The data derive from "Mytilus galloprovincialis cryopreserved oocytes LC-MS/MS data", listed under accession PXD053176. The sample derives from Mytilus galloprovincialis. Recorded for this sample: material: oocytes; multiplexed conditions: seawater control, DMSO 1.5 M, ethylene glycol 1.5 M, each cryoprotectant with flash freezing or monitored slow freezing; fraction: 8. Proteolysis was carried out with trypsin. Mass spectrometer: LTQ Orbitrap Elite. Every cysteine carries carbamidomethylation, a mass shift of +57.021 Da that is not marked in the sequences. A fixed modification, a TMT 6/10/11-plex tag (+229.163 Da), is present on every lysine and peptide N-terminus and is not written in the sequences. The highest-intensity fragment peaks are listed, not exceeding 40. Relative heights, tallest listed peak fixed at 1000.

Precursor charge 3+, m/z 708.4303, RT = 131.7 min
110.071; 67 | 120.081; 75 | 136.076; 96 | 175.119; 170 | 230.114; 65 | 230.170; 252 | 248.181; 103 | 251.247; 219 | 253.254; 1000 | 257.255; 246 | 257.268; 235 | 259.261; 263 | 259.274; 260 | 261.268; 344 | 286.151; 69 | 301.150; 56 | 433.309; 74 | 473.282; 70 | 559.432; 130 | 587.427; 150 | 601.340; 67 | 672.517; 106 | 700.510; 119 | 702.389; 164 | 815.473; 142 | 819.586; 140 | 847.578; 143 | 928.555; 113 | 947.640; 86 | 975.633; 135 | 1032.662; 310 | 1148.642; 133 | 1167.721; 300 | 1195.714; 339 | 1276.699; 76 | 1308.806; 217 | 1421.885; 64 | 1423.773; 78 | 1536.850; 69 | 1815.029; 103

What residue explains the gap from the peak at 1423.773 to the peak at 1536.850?
For a gap of 113.077, the match is leucine or isoleucine (L/I), with residue mass 113.084.

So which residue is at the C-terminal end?
R (arginine).

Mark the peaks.
175.119  y_1
473.282  y_4
601.340  y_5
702.389  y_6
815.473  y_7
928.555  y_8
1148.642  y_10
1276.699  y_11
1423.773  y_12
1536.850  y_13
587.427  b_1
700.510  b_2
847.578  b_3
975.633  b_4
1032.662  b_5
1195.714  b_6
1308.806  b_7
1421.885  b_8
286.151  y_2-NH3
559.432  a_1
672.517  a_2
819.586  a_3
947.640  a_4
1167.721  a_6
230.114  internal TQ
301.150  internal TQA
120.081  F immonium
136.076  Y immonium
230.170  intact tag

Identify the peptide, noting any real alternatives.
- KLFQGYLLTQAVQR - confident, 99%